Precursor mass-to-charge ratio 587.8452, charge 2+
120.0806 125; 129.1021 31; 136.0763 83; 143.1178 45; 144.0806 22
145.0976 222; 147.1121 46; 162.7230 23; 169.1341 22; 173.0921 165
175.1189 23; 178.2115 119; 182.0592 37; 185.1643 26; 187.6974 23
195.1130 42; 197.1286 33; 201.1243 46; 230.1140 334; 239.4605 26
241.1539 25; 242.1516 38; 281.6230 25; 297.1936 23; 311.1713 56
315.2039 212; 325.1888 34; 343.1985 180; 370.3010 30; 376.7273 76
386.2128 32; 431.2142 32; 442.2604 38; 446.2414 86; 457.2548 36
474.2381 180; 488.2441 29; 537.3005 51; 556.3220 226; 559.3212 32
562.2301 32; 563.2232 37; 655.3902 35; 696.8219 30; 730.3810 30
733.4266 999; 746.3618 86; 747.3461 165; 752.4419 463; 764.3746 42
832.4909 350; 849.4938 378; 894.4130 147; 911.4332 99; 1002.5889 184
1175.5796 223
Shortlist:
1. TAGLVPVNYIK (0.99)
PTMs: none | Mass error: +0.1 ppm | Explained intensity: 60% | Bonds covered: 7 of 10 | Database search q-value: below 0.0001 | From protein: Peroxisomal membrane protein PEX13 (LOC113494208, A0A7E5VJ58) | Organism: Trichoplusia ni | Observed mass: 1173.676 Da | Order taken from the database: T1-A2, P6-V7, Y9-I10
Fragment assignments: y6 = 733.43, b8 = 752.44, y7 = 832.49, b3 = 230.11, a2 = 145.10, a4 = 315.20, y9 = 1002.59, b4 = 343.20, int PVNY = 474.24, b2 = 173.09, immonium Y = 136.08, int PVN = 311.17, y4 = 537.30, y1 = 147.11, int AGL = 242.15, b5 = 442.26, b4-H2O = 325.19, int VP = 197.13, y1-H2O = 129.10, int VP-CO = 169.13

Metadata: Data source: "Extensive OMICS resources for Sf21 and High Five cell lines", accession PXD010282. Species in the dataset: Spodoptera frugiperda and Trichoplusia ni. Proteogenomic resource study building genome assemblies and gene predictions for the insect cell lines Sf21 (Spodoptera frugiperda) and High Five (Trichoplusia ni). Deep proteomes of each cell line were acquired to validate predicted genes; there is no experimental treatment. Sample details: strain: High Five; material: cells; extract: tryptic peptides, high pH reversed-phase prefractionated; method: MaxQuant Andromeda peak list, HCD FTMS. The proteins underwent trypsin digestion. These are deconvoluted peaks, so an ion of higher charge, the precursor included, can appear at its 1+ m/z.